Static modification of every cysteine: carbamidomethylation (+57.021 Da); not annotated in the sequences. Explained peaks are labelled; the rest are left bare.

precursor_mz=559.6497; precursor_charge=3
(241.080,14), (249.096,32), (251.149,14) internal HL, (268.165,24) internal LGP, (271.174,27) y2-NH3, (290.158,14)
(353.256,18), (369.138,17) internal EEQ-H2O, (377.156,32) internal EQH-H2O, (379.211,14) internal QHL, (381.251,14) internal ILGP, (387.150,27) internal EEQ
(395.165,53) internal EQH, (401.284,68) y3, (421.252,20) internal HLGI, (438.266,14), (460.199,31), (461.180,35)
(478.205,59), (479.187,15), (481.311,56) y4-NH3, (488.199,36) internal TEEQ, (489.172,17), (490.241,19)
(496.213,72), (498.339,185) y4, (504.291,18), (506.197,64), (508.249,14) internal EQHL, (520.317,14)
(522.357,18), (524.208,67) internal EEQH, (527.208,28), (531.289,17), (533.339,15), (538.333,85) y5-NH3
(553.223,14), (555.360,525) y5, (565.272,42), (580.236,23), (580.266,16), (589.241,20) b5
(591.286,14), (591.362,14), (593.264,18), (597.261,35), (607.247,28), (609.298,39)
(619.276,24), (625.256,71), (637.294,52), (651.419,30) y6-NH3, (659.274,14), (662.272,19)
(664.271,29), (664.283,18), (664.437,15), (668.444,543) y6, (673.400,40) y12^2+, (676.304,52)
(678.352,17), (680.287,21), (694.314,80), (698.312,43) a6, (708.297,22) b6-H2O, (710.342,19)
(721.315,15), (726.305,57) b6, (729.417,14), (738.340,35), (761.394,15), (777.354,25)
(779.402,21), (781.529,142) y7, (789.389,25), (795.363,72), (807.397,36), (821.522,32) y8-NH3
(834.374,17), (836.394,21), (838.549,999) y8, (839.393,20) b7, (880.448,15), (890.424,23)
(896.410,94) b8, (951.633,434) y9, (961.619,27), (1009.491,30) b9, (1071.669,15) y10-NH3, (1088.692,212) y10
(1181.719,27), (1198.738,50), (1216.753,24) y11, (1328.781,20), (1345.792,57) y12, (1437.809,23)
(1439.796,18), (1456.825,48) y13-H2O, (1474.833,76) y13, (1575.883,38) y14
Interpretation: TTEEQHLGILGPIIR
How sure: 0.99
Chemical formula: C74H125N21O23
Error: +0.9 ppm
Share of listed intensity explained: 72%
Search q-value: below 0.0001
Order taken from the database: I13-R15

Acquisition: Proteins were digested with trypsin. Recorded on timsTOF Pro.